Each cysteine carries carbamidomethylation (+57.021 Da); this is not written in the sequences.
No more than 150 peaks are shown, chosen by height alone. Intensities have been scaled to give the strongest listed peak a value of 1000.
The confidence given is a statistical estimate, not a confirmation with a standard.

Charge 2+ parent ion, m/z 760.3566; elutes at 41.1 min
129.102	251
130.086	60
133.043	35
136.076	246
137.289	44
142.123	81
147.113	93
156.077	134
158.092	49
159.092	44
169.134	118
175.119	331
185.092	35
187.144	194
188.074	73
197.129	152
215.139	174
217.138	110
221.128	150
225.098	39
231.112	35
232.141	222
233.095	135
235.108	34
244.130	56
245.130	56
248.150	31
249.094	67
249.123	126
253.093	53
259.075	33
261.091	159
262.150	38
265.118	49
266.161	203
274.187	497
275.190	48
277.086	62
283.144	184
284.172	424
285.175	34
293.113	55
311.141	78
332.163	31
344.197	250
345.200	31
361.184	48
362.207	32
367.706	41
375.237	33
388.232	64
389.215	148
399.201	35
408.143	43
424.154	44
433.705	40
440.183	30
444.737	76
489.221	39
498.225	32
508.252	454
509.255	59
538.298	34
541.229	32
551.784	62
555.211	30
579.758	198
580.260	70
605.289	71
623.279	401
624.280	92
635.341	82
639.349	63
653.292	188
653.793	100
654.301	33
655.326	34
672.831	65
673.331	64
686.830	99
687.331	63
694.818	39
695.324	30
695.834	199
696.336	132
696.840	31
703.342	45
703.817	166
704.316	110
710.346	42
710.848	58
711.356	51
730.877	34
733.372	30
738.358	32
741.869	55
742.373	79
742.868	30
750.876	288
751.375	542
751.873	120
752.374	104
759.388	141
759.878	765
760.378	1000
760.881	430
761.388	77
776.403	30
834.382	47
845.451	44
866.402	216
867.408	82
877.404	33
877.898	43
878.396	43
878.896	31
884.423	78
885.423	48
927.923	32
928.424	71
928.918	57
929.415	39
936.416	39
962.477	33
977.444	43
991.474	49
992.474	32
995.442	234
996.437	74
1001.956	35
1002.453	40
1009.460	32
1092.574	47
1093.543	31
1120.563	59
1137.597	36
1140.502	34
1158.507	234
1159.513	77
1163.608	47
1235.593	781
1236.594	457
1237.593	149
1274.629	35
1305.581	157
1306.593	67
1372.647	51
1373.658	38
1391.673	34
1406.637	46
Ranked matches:
1. ITFYEDKN(+0.98)FQ(+0.98)GR (confidence 0.99)
PTMs: deamidation on N8 and deamidation on Q10 | Matched intensity: 37% | Backbone bonds with an ion: 11 of 11 | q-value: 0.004 | Protein match: Gamma-crystallin S (CRYGS, P22914) | Species: Homo sapiens | Observed mass: 1518.699 Da | Stretches of unproven order: none
Ion assignments: 751.375 = y6; 508.252 = y4; 623.279 = y5; 175.119 = y1; 344.197 = b3-H2O; 136.076 = Imm-Y; 1158.507 = y9; 995.442 = y8; 232.141 = y2; 866.402 = y7; 579.758 = y9++; 187.144 = a2; 653.292 = y10++; 283.144 = int. FY-CO; 215.139 = b2; 703.817 = y11++; 1305.581 = y10; 197.129 = b2-H2O; 221.128 = int. TF-CO; 249.123 = int. TF; 704.316 = y11++ M+1; 752.374 = y6 M+1; 653.793 = y10++ M+1; 624.280 = y5 M+1; 867.408 = y7 M+1; 311.141 = int. FY; 1159.513 = y9 M+1; 580.260 = y9++ M+1; 1306.593 = y10 M+1; 509.255 = y4 M+1; 244.130 = int. DK; 293.113 = int. YE; 265.118 = int. YE-CO; 158.092 = y1-NH3; 361.184 = y3; 1406.637 = y11; 408.143 = int. YED; 433.705 = y7++; 489.221 = y8-H2O++; 231.112 = int. TF-H2O; 1140.502 = y9-H2O; 541.229 = int. TFYE; 498.225 = y8++; 362.207 = b3; 345.200 = b3-H2O M+1; 555.211 = int. FYED; 440.183 = int. FYE

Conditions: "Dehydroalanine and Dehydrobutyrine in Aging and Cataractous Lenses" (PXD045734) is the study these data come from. This one is from Homo sapiens. The study quantifies dehydroalanine and dehydrobutyrine modifications on human lens proteins as a function of donor age and age-related nuclear cataract. Lenses from donors of different age groups, with or without cataract, were dissected into regions and fractionated by solubility before label-free proteomics. Sample details: material: lens fiber cells; extract: urea-soluble fraction; lens region: inner nucleus. Cleavage enzyme: trypsin. Run on Q Exactive, fragmented with HCD.